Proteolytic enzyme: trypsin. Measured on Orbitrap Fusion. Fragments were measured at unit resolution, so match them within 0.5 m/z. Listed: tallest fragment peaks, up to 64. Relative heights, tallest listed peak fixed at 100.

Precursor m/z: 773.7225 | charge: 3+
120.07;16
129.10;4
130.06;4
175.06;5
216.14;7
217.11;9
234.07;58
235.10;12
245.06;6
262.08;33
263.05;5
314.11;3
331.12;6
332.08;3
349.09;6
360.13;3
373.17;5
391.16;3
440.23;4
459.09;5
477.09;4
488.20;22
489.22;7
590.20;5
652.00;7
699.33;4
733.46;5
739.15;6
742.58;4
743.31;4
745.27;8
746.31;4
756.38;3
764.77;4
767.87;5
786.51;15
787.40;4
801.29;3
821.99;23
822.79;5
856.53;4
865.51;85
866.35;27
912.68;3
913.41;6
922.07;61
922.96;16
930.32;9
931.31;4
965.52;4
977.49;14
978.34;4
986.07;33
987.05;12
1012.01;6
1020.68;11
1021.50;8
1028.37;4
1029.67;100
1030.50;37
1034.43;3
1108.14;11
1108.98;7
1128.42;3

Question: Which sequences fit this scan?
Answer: NFSQLSASSVRPDGKPC[+57.0215]PPFK (99%)

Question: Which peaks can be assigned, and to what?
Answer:
mz,ion
391.16,y3+
488.20,y4+
745.27,y6+
930.32,y8+
699.33,y12++
786.51,y14++
821.99,y15++
865.51,y16++
922.07,y17++
986.07,y18++
1029.67,y19++
262.08,b2+
349.09,b3+
477.09,b4+
590.20,b5+
129.10,y1-H2O+
130.06,y1-NH3+
1028.37,y9-NH3+
1020.68,y19-H2O++
331.12,b3-H2O+
459.09,b4-H2O+
234.07,a2+
977.49,y18-NH3++ or y18-H2O++
120.07,imm(F)
489.22,y4+ isotope
746.31,y6+ isotope
931.31,y8+ isotope

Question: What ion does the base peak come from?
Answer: The ion y19++ accounts for m/z 1029.67: the last 19 residues (SQLSASSVRPDGKPCPPFK), charge 2+.

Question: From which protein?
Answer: Replication factor C subunit 2 (Rfc37, Q9VX15, Drosophila melanogaster), residues 116 to 136.